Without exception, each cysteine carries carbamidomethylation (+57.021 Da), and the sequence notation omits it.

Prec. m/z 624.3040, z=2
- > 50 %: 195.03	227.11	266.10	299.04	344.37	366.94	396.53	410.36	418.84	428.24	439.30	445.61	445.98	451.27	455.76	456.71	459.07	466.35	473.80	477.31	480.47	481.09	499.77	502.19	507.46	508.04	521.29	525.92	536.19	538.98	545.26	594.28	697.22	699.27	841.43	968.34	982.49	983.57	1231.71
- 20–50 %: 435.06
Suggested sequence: HQITADGSSGFK
Conf.: 0.90
Mods: none | Intensity explained: 9% | Cleavages seen: 3 of 11 | Measured neutral mass: 1246.593 Da | Order not shown by the fragments: H1-Q2, I3-T4, D6-K12
Peak labels: b2 at 266.10 | b4 at 480.47 | y7 at 697.22 | y10 at 982.49

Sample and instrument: Source organism: Trichodesmium erythraeum IMS101. The digest was prepared with trypsin. Spectrometer: Orbitrap Fusion. Fragment m/z values are accurate only to about 0.5.